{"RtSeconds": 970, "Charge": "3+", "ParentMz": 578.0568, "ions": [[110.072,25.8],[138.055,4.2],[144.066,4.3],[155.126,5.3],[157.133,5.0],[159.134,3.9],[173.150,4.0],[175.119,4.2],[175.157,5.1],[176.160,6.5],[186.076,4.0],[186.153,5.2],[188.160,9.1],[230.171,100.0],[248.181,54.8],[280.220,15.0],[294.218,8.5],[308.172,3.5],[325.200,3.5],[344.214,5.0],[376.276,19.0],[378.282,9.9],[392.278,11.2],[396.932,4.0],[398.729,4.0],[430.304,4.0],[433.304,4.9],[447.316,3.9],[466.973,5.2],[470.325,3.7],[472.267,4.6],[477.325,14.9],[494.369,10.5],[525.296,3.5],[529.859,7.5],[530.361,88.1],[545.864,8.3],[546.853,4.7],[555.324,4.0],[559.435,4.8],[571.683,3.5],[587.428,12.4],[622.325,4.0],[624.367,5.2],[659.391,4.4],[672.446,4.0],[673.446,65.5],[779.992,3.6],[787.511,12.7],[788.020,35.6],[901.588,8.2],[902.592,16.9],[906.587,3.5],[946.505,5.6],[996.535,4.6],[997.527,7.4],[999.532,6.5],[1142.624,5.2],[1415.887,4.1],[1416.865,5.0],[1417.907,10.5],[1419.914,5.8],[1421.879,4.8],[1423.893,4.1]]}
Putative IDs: {"[TMT6plex]-K[TMT6plex]K[TMT6plex]DPVTK[TMT6plex]": "good, 90%"}
PTMs: a TMT 6/10/11-plex tag on the N-terminus, a TMT 6/10/11-plex tag on K1, a TMT 6/10/11-plex tag on K2 and a TMT 6/10/11-plex tag on K7
Elemental formula: C68[13C]16H146N14[15N]4O19
Precursor mass error: +3.2 ppm
Explained intensity: 42%
Source protein: Oxysterol-binding protein 1 (OSBP, P22059)
Position in protein: 775-781
Precursor neutral mass: 1731.149 Da
Matched peaks: cleaved tag = 230.17, b(1)^2 = 294.22, y(1) = 376.28, y(2) = 477.33, b(3)^2 = 530.36, a(1) = 559.44, b(1) = 587.43, y(4) = 673.45

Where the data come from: The sample was prepared from Homo sapiens. Recorded for this sample: run type: fraction series; material: synovial tissue; mixed groups: rheumatoid arthritis pools and osteoarthritis pools; extract: high pH reversed-phase peptide fraction. The enzyme used for digestion was trypsin. Fragmentation was carried out by HCD, with Q Exactive as the instrument.